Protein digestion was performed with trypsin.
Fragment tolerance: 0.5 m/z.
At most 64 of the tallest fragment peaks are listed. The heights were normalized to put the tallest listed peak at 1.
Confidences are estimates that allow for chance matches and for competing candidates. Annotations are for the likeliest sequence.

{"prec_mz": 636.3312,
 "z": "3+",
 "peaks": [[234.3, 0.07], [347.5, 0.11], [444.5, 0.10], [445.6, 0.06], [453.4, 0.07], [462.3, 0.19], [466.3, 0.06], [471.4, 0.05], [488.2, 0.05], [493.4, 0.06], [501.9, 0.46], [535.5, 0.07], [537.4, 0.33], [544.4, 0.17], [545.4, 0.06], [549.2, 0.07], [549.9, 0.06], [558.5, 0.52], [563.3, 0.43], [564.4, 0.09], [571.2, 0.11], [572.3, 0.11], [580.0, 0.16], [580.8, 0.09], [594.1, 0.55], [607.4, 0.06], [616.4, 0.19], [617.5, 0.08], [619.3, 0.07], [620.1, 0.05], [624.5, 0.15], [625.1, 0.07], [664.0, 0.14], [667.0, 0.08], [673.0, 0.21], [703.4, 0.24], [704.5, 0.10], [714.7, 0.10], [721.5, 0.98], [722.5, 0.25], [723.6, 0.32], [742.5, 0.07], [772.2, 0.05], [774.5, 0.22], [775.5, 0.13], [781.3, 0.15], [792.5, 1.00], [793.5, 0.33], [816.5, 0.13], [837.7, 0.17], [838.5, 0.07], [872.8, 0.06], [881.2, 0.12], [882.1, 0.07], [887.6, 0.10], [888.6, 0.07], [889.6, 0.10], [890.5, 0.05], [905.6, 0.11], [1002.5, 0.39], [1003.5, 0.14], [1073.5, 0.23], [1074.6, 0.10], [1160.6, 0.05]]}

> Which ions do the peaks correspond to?
- y2, 234.3
- y4, 462.3
- y5, 563.3
- y7, 721.5
- y8, 792.5
- y9, 905.6
- y9^2, 453.4
- b6, 703.4
- b7, 816.5
- b8^2, 466.3
- b9, 1002.5
- b9^2, 501.9
- b10^2, 558.5
- b11^2, 594.1
- b13^2, 673.0
- b14^2, 723.6
- b15^2, 781.3
- b16^2, 837.7
- b17^2, 881.2
- y6-H2O, 616.4
- y8-H2O, 774.5
- y9-H2O^2, 444.5
- y11-H2O^2, 537.4
- b5-H2O, 572.3
- b13-H2O^2, 664.0
- y5 M+1, 564.4
- y6-H2O M+1, 617.5
- b6 M+1, 704.5
- y7 M+1, 722.5
- y8 M+1, 793.5
- b9 M+1, 1003.5

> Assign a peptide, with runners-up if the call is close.
MNKSELIDAIASATDLSK, very high

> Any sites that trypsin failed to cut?
Missed sites: 1, after K3.

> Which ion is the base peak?
The annotation at m/z 792.5 is y8, which stands for the last 8 residues (ASATDLSK), charge 1+.

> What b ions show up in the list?
b6, b7, b8, b9, b10, b11, b13, b14, b15, b16 and b17.